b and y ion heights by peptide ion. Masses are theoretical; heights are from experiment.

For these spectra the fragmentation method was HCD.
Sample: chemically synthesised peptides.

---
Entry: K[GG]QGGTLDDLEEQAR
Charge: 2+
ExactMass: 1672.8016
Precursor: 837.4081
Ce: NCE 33
ms2:
  - mz: 175.119
    h: 6
    assignment: "y1+"
  - mz: 246.156
    h: 4
    assignment: "y2+"
  - mz: 371.204
    h: 14
    assignment: "b2+"
  - mz: 374.215
    h: 10
    assignment: "y3+"
  - mz: 428.225
    h: 4
    assignment: "b3+"
  - mz: 485.247
    h: 3
    assignment: "b4+"
  - mz: 503.257
    h: 12
    assignment: "y4+"
  - mz: 586.294
    h: 3
    assignment: "b5+"
  - mz: 632.300
    h: 10
    assignment: "y5+"
  - mz: 699.378
    h: 2
    assignment: "b6+"
  - mz: 745.384
    h: 23
    assignment: "y6+"
  - mz: 814.405
    h: 2
    assignment: "b7+"
  - mz: 860.411
    h: 25
    assignment: "y7+"
  - mz: 929.432
    h: 2
    assignment: "b8+"
  - mz: 975.438
    h: 23
    assignment: "y8+"
  - mz: 1042.516
    h: 1
    assignment: "b9+"
  - mz: 1088.522
    h: 16
    assignment: "y9+"
  - mz: 1171.559
    h: 2
    assignment: "b10+"
  - mz: 1189.570
    h: 11
    assignment: "y10+"
  - mz: 1246.591
    h: 16
    assignment: "y11+"
  - mz: 1303.612
    h: 100
    assignment: "y12+"
  - mz: 1431.671
    h: 11
    assignment: "y13+"

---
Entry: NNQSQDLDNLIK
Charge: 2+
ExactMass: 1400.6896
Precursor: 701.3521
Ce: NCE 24
ms2:
  - mz: 147.113
    h: 37
    assignment: "y1+"
  - mz: 229.093
    h: 51
    assignment: "b2+"
  - mz: 260.197
    h: 24
    assignment: "y2+"
  - mz: 357.152
    h: 45
    assignment: "b3+"
  - mz: 373.281
    h: 8
    assignment: "y3+"
  - mz: 444.184
    h: 18
    assignment: "b4+"
  - mz: 479.764
    h: 1
    assignment: "y8++"
  - mz: 487.324
    h: 17
    assignment: "y4+"
  - mz: 523.280
    h: 1
    assignment: "y9++"
  - mz: 572.242
    h: 6
    assignment: "b5+"
  - mz: 587.309
    h: 22
    assignment: "y10++"
  - mz: 602.351
    h: 31
    assignment: "y5+"
  - mz: 644.331
    h: 20
    assignment: "y11++"
  - mz: 687.269
    h: 5
    assignment: "b6+"
  - mz: 715.435
    h: 21
    assignment: "y6+"
  - mz: 800.353
    h: 3
    assignment: "b7+"
  - mz: 830.462
    h: 44
    assignment: "y7+"
  - mz: 915.380
    h: 3
    assignment: "b8+"
  - mz: 958.520
    h: 31
    assignment: "y8+"
  - mz: 1029.423
    h: 2
    assignment: "b9+"
  - mz: 1045.552
    h: 100
    assignment: "y9+"
  - mz: 1142.507
    h: 7
    assignment: "b10+"
  - mz: 1173.611
    h: 27
    assignment: "y10+"
  - mz: 1255.591
    h: 4
    assignment: "b11+"

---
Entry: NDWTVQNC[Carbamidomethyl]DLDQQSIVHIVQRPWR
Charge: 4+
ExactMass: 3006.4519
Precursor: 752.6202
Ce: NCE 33
ms2:
  - mz: 175.119
    h: 21
    assignment: "y1+"
  - mz: 230.077
    h: 45
    assignment: "b2+"
  - mz: 364.546
    h: 4
    assignment: "y8+++"
  - mz: 416.156
    h: 55
    assignment: "b3+"
  - mz: 421.243
    h: 11
    assignment: "y6++"
  - mz: 458.251
    h: 17
    assignment: "y3+"
  - mz: 477.785
    h: 11
    assignment: "y7++"
  - mz: 517.204
    h: 24
    assignment: "b4+"
  - mz: 546.315
    h: 34
    assignment: "y8++"
  - mz: 595.849
    h: 38
    assignment: "y9++"
  - mz: 616.273
    h: 6
    assignment: "b5+"
  - mz: 625.683
    h: 3
    assignment: "y15+++"
  - mz: 652.391
    h: 21
    assignment: "y10++"
  - mz: 695.907
    h: 86
    assignment: "y11++"
  - mz: 717.369
    h: 3
    assignment: "y17+++"
  - mz: 742.411
    h: 4
    assignment: "y5+"
  - mz: 759.936
    h: 63
    assignment: "y12++"
  - mz: 823.966
    h: 100
    assignment: "y13++"
  - mz: 841.479
    h: 3
    assignment: "y6+"
  - mz: 881.479
    h: 97
    assignment: "y14++"
  - mz: 938.021
    h: 55
    assignment: "y15++"
  - mz: 954.563
    h: 4
    assignment: "y7+"
  - mz: 995.534
    h: 46
    assignment: "y16++"
  - mz: 1075.550
    h: 35
    assignment: "y17++"
  - mz: 1091.622
    h: 4
    assignment: "y8+"
  - mz: 1132.571
    h: 41
    assignment: "y18++"

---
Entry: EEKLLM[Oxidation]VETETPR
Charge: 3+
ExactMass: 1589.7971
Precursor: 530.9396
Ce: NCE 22
ms2:
  - mz: 272.172
    h: 6
    assignment: "y2+"
  - mz: 302.158
    h: 13
    assignment: "y5++"
  - mz: 366.680
    h: 2
    assignment: "y6++"
  - mz: 373.219
    h: 15
    assignment: "y3+"
  - mz: 380.699
    h: 6
    assignment: "b6++"
  - mz: 416.214
    h: 7
    assignment: "y7++"
  - mz: 430.233
    h: 7
    assignment: "b7++"
  - mz: 489.732
    h: 7
    assignment: "y8++"
  - mz: 494.755
    h: 12
    assignment: "b8++"
  - mz: 502.262
    h: 26
    assignment: "y4+"
  - mz: 545.278
    h: 1
    assignment: "b9++"
  - mz: 603.310
    h: 100
    assignment: "y5+"
  - mz: 666.863
    h: 10
    assignment: "y11++"
  - mz: 731.385
    h: 2
    assignment: "y12++"
  - mz: 732.352
    h: 30
    assignment: "y6+"
  - mz: 760.391
    h: 7
    assignment: "b6+"
  - mz: 831.421
    h: 17
    assignment: "y7+"
  - mz: 859.459
    h: 3
    assignment: "b7+"
  - mz: 988.502
    h: 2
    assignment: "b8+"